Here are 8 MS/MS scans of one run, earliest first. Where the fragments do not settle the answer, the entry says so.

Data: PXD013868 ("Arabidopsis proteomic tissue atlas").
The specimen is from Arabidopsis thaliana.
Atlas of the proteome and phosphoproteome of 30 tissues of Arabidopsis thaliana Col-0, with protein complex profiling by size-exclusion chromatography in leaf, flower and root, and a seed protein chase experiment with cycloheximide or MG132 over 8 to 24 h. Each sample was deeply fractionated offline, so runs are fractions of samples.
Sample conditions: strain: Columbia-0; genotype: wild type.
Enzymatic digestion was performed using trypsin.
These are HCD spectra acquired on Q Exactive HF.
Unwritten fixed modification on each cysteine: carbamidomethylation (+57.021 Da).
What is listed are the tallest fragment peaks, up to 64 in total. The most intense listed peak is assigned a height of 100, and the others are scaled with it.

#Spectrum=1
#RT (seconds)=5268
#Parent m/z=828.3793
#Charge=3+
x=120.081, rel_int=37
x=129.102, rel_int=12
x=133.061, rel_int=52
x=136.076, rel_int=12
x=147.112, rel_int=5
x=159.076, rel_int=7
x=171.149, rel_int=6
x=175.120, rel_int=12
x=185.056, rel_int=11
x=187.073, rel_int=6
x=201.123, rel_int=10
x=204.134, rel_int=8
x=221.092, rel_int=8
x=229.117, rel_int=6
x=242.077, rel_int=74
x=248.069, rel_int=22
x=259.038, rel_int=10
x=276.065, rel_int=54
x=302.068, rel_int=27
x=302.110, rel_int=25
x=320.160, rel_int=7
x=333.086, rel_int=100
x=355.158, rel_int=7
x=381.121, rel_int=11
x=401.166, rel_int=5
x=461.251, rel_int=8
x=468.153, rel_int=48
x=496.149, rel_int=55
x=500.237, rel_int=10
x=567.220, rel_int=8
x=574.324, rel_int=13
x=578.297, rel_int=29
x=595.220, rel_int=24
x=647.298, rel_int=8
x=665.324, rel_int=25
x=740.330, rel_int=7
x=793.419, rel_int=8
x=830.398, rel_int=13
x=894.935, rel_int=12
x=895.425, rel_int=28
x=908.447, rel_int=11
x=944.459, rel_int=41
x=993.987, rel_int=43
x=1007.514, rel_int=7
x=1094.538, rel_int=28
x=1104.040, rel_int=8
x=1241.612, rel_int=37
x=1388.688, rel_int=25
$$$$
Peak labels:
- 147.112: y1
- 204.134: y2
- 578.297: y5
- 665.324: y6
- 793.419: y7
- 908.447: y8
- 1007.514: y9
- 1094.538: y10
- 1241.612: y11
- 1388.688: y12
- 830.398: y15^2+
- 894.935: y16^2+
- 944.459: y17^2+
- 993.987: y18^2+
- 1104.040: y20^2+
- 276.065: b2
- 333.086: b3
- 496.149: b4
- 595.220: b5
- 129.102: y1-H2O
- 248.069: a2
- 468.153: a4
- 567.220: a5
- 159.076: internal-EG-CO
- 187.073: internal-EG
- 201.123: internal-VE-CO
- 221.092: internal-GY
- 229.117: internal-VE
- 320.160: internal-GYV
- 381.121: internal-CGY
- 401.166: internal-VEGD
- 120.081: imm. F
- 136.076: imm. Y
Best match: DCGYVVEGDVFFSVDKSPNYGK via the M+1 peak (confidence 0.99)
Mods: only the fixed ones
Theoretical neutral mass: 2481.1158 Da
Intensity explained: 71%
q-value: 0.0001
Protein match: Cysteine--tRNA ligase 2, cytoplasmic (At5g38830, B3LFA4)
Organism: Arabidopsis thaliana

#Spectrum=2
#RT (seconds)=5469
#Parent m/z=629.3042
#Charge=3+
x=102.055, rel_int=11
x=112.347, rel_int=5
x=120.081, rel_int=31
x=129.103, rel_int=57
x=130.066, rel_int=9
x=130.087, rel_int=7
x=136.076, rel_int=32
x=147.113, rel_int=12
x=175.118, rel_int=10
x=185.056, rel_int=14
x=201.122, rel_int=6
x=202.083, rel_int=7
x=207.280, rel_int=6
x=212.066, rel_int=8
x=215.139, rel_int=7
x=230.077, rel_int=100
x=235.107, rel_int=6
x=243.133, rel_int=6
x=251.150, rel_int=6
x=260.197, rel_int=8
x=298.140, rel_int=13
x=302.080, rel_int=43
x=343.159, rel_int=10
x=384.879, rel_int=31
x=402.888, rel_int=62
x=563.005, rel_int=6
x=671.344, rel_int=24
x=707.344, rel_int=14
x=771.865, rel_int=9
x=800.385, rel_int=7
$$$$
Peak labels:
- 147.113: y1
- 260.197: y2
- 671.344: y5
- 800.385: y6
- 707.344: y12^2+
- 771.865: y13^2+
- 230.077: b2
- 343.159: b3
- 129.103: y1-H2O
- 130.087: y1-NH3
- 212.066: b2-H2O
- 202.083: a2
- 215.139: internal-LE-CO
- 243.133: internal-LE
- 102.055: imm. E
- 136.076: imm. Y
Best match: DNLEGLKDEAETYM(+15.99)LK via the M+1 peak (confidence 0.90)
Mods: oxidation on M14
Theoretical neutral mass: 1883.8823 Da
Intensity explained: 57%
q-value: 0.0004
Protein match: Structural maintenance of chromosomes protein 4 (SMC4, Q9FJL0)
Organism: Arabidopsis thaliana

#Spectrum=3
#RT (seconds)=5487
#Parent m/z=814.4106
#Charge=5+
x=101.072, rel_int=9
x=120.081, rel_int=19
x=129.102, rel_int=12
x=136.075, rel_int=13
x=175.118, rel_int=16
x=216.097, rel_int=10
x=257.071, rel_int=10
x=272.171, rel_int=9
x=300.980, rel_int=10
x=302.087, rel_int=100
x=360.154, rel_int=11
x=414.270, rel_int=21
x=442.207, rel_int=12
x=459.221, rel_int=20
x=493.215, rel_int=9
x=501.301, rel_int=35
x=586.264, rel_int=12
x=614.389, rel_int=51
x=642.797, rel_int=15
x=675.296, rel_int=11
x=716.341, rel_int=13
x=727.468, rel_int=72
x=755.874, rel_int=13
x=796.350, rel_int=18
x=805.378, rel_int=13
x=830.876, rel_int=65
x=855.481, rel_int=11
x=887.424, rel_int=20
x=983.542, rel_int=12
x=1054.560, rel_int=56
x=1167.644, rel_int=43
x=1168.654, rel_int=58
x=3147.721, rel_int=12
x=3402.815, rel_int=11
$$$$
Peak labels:
- 414.270: y4
- 501.301: y5
- 614.389: y6
- 727.468: y7
- 586.264: b9^2+
- 642.797: b10^2+
- 716.341: b11^2+
- 830.876: b13^2+
- 887.424: b14^2+
- 129.102: y1-H2O
- 120.081: imm. F
- 136.075: imm. Y
Best match: REFPEHPDYLFNDIVDTKEHDPTVSGGGSVIISPLGK via the M+2 peak (confidence 0.90)
Mods: none
Theoretical neutral mass: 4065.0120 Da
Intensity explained: 42%
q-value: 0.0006

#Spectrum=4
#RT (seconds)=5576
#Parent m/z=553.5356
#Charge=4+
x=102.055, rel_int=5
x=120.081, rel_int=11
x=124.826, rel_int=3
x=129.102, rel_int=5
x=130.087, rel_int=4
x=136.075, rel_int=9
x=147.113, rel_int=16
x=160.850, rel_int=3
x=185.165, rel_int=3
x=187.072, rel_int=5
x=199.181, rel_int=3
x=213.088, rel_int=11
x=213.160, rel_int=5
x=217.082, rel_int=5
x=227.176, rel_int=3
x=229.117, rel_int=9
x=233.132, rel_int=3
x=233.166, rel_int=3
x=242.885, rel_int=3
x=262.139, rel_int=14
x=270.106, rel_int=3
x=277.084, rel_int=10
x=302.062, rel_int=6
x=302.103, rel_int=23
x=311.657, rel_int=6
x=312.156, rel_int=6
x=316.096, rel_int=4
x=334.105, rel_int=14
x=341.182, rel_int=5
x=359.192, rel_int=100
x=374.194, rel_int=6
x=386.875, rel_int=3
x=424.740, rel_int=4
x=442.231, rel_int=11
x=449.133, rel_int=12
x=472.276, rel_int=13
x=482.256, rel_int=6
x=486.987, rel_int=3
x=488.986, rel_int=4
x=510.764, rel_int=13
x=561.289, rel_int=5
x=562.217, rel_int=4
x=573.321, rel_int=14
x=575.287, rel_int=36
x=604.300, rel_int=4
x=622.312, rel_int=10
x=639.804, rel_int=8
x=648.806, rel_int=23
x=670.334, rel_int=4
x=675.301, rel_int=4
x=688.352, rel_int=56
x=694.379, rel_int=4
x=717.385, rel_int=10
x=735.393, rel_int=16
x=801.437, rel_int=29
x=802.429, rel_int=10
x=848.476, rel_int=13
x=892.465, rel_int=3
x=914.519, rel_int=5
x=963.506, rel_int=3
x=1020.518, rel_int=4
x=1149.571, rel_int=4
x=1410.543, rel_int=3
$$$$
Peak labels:
- 147.113: y1
- 262.139: y2
- 359.192: y3
- 472.276: y4
- 573.321: y5
- 688.352: y6
- 801.437: y7
- 914.519: y8
- 374.194: b3
- 622.312: b5
- 311.657: b5^2+
- 735.393: b6
- 848.476: b7
- 424.740: b7^2+
- 963.506: b8
- 482.256: b8^2+
- 1020.518: b9
- 510.764: b9^2+
- 1149.571: b10
- 575.287: b10^2+
- 648.806: b11^2+
- 129.102: y1-H2O
- 130.087: y1-NH3
- 341.182: y3-H2O
- 670.334: y6-H2O
- 604.300: b5-H2O
- 717.385: b6-H2O
- 639.804: b11-H2O^2+
- 187.072: internal-GE
- 199.181: internal-LL-CO
- 213.088: internal-PD
- 217.082: internal-DT
- 227.176: internal-LL
- 229.117: internal-LD
- 277.084: internal-EM(+15.99)
- 316.096: internal-GEM(+15.99)-H2O
- 334.105: internal-GEM(+15.99)
- 449.133: internal-DGEM(+15.99)
- 102.055: imm. E
- 120.081: imm. F
- 312.156: b5^2+ 13C
Best match: VHHFTLLDGEM(+15.99)IIDTLPDK via the M+1 peak (confidence 0.99)
Mods: oxidation on M11
Theoretical neutral mass: 2209.1089 Da
Intensity explained: 82%
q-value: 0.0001

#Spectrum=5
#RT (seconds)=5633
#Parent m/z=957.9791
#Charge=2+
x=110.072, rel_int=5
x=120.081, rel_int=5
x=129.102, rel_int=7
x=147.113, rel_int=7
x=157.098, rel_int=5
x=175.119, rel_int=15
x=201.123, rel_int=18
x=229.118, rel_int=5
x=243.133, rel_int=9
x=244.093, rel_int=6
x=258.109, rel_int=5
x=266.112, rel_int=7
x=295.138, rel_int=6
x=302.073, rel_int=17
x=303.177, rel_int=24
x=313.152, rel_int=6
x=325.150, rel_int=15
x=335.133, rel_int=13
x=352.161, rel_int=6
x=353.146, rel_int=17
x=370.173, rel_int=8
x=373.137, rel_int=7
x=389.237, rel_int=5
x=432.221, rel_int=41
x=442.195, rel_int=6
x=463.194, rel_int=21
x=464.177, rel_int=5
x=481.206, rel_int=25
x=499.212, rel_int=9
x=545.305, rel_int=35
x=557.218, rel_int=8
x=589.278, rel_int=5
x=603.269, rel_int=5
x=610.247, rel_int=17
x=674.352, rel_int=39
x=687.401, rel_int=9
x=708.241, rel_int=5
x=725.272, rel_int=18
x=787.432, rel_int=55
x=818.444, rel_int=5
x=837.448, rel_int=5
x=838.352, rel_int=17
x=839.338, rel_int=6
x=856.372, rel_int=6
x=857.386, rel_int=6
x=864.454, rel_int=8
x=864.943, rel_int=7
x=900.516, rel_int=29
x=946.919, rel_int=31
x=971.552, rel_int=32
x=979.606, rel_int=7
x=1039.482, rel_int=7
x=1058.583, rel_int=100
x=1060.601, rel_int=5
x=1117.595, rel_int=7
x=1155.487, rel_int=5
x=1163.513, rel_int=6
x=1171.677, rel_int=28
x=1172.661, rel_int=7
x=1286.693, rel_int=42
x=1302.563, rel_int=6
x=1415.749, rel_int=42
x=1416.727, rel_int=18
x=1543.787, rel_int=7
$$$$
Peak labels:
- 175.119: y1
- 303.177: y2
- 432.221: y3
- 545.305: y4
- 674.352: y5
- 787.432: y6
- 900.516: y7
- 971.552: y8
- 1058.583: y9
- 1171.677: y10
- 1286.693: y11
- 1415.749: y12
- 1543.787: y13
- 864.454: y15^2+
- 499.212: b5
- 856.372: b8
- 266.112: b3-H2O
- 353.146: b4-H2O
- 481.206: b5-H2O
- 610.247: b6-H2O
- 725.272: b7-H2O
- 838.352: b8-H2O
- 839.338: b8-NH3
- 201.123: internal-IS
- 229.118: internal-DI
- 243.133: internal-LE
- 258.109: internal-QE
- 295.138: internal-PSQ-H2O
- 313.152: internal-PSQ
- 370.173: internal-GPSQ
- 373.137: internal-QED
- 442.195: internal-PSQE
- 557.218: internal-PSQED
Best match: EGPSQEDISAILEIEQR via the M+1 peak (confidence 0.99)
Mods: none
Theoretical neutral mass: 1912.9378 Da
Intensity explained: 72%
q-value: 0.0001

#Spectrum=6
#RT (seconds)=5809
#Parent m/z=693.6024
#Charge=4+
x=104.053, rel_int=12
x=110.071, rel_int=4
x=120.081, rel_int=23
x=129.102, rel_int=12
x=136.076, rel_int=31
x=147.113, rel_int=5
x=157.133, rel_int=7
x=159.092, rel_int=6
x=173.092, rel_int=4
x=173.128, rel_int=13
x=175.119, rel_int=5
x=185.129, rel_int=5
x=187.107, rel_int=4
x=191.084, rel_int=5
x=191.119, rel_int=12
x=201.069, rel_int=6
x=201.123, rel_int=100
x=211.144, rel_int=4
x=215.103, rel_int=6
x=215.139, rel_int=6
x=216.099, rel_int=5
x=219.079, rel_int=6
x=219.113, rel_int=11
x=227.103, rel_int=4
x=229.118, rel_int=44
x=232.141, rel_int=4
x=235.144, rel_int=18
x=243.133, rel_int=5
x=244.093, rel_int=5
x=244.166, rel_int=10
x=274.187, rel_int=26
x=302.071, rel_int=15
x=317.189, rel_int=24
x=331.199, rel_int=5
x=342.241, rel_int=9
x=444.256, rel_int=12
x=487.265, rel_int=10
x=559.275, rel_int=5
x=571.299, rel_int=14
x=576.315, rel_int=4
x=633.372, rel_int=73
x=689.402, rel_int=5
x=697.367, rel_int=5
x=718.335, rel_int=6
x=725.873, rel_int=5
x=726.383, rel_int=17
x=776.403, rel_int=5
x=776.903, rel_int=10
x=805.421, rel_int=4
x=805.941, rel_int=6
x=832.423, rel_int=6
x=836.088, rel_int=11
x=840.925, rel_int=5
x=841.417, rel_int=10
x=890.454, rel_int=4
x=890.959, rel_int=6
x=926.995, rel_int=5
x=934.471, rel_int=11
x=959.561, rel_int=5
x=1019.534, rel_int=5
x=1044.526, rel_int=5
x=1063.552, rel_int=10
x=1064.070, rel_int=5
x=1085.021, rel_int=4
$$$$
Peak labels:
- 147.113: y1
- 633.372: y6
- 317.189: y6^2+
- 959.561: y10
- 1019.534: y19^2+
- 229.118: b2
- 129.102: y1-H2O
- 201.123: a2
- 244.093: internal-EGG
- 487.265: internal-PGFGK
- 110.071: imm. H
- 120.081: imm. F
- 159.092: imm. W
Best match: DLATNESWLELHEAAEGGLVPGFGKK via the M+3 peak (confidence 0.35); alternatively DLATN(+0.98)ESWLELHEAAEGGLVPGFGKK via the M+2 peak (confidence 0.20)
Either deamidation, or the instrument picked a heavier isotope.

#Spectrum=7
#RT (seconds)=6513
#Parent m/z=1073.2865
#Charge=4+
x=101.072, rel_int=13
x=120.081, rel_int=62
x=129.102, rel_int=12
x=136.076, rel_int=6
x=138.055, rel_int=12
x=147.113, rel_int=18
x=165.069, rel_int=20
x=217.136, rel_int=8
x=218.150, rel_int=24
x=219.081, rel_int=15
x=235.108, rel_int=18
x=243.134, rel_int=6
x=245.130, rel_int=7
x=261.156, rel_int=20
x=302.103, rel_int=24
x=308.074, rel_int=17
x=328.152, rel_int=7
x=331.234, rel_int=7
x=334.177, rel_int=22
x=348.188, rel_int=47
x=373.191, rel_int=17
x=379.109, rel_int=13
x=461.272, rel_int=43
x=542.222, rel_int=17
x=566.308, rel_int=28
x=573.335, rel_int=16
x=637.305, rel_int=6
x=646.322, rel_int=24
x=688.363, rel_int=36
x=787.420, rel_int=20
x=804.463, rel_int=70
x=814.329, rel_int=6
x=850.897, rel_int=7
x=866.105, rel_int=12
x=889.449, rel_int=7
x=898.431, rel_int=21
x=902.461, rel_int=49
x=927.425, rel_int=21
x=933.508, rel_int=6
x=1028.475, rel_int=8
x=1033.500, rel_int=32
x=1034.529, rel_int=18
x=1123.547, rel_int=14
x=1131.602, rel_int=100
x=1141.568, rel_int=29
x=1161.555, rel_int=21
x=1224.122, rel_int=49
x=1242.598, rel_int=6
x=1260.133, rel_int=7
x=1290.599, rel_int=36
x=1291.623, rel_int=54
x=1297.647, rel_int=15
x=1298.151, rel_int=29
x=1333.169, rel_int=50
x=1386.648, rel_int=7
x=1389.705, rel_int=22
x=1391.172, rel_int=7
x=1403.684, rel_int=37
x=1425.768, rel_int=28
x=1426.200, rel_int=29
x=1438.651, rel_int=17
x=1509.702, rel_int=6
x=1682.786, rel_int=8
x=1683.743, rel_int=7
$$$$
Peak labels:
- 147.113: y1
- 261.156: y3
- 348.188: y4
- 461.272: y5
- 804.463: y8
- 933.508: y9
- 1131.602: y11
- 566.308: y11^2+
- 1291.623: y12
- 646.322: y12^2+
- 1438.651: y13
- 1509.702: y14
- 235.108: b2
- 334.177: b3
- 1242.598: b12
- 1224.122: b23^2+
- 1297.647: b24^2+
- 1333.169: b25^2+
- 1389.705: b26^2+
- 129.102: y1-H2O
- 217.136: internal-PF-CO
- 219.081: internal-AM(+15.99)
- 245.130: internal-PF
- 308.074: internal-M(+15.99)C
- 328.152: internal-PTE
- 379.109: internal-AM(+15.99)C
- 101.072: imm. Q
- 120.081: imm. F
- 136.076: imm. Y
- 1298.151: b24^2+ 13C
Best match: YAVLGAPDSRPDLLLIGHQDDAEFALAM(+15.99)CPTEPFVLSGGK via the M+3 peak (confidence 0.90)
Mods: oxidation on M28
Theoretical neutral mass: 4286.1028 Da
Intensity explained: 57%
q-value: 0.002

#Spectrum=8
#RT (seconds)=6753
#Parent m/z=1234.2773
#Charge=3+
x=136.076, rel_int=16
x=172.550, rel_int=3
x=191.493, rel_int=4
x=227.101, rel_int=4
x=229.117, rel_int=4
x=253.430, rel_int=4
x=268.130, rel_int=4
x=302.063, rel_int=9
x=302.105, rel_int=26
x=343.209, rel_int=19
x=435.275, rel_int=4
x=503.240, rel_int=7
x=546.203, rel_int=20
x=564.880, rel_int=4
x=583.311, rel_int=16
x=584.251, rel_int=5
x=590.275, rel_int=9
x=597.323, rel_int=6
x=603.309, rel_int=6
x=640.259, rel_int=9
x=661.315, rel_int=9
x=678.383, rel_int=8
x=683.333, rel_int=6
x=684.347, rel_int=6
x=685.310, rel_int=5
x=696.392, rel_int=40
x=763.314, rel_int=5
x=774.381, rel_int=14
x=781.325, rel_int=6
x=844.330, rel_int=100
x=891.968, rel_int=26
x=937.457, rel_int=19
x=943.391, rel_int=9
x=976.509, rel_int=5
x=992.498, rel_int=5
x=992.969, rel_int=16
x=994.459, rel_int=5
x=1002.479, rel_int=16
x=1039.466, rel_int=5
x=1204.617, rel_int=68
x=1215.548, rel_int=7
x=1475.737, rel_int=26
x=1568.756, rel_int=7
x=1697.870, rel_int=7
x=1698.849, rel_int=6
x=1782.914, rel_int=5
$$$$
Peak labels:
- 343.209: y3
- 503.240: y4
- 590.275: y5
- 661.315: y6
- 774.381: y7
- 937.457: y8
- 1204.617: y11
- 684.347: y12^2+
- 1568.756: y15
- 229.117: b2
- 583.311: b6
- 696.392: b7
- 1697.870: b16
- 678.383: b7-H2O
- 227.101: internal-PE
- 136.076: imm. Y
Best match: VEAPSVIPEDLEVGYVPTSM(+15.99)GGSYPGLYLASCPAR via the M+3 peak (confidence 0.85)
Mods: oxidation on M20
Theoretical neutral mass: 3696.7692 Da
Intensity explained: 41%
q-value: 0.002